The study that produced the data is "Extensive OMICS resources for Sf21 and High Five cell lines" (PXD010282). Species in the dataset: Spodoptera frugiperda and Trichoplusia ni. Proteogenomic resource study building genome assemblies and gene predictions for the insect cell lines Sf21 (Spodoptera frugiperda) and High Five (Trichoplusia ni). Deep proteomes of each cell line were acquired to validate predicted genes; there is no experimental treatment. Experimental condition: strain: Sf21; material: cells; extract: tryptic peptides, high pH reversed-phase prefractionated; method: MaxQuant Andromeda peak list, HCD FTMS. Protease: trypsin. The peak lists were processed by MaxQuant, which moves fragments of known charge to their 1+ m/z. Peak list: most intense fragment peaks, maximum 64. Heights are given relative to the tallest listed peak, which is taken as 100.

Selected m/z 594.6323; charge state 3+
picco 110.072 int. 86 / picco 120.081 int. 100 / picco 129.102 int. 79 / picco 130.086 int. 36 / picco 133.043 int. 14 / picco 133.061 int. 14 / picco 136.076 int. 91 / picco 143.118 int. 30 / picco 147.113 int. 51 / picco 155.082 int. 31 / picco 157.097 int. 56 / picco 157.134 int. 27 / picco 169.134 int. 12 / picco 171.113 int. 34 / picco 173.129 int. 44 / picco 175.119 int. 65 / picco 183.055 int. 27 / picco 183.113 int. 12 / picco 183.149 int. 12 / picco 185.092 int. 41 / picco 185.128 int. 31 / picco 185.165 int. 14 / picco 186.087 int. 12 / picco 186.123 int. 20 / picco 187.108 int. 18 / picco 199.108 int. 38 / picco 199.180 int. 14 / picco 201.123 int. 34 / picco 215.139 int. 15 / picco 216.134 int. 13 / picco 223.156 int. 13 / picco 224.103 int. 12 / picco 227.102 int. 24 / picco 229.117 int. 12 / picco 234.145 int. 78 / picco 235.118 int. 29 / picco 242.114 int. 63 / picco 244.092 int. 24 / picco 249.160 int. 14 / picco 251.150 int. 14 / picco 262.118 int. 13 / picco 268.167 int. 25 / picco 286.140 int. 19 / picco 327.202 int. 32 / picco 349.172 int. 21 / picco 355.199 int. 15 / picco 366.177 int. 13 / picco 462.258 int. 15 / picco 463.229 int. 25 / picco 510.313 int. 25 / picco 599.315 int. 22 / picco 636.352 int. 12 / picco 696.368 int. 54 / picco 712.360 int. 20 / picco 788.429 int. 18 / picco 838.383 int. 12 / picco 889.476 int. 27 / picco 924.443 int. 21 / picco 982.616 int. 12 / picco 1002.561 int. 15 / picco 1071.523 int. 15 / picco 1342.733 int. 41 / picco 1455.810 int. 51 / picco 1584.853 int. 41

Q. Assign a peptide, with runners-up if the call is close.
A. SPGLLDQFNNPHIDSK (almost certain)

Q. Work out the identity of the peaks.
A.
mz,ion
120.081,F immonium
110.072,H immonium
129.102,y1-H2O
234.145,y2
242.114,b3
157.097,a2
696.368,y6
147.113,y1
185.092,b2
130.086,y1-NH3
327.202,a4
463.229,internal PHID
268.167,internal PGL
599.315,y5
349.172,y3
462.258,y4
355.199,b4
1071.523,y9
366.177,internal HID
216.134,y2-H2O
224.103,b3-H2O

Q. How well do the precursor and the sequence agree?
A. Calc. m/z 594.6321, error +0.4 ppm.

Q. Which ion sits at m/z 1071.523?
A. The signal at m/z 1071.523 is annotated y9: the last 9 residues (FNNPHIDSK), charge 1+.

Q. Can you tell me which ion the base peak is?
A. That peak, m/z 120.081, is F immonium: the immonium ion of phenylalanine.

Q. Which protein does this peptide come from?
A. Nuclear pore complex protein Nup93-like (LOC118273474, A0A9R0DR69, Spodoptera frugiperda), residues 594 to 609; number of other genes with the same peptide: 1.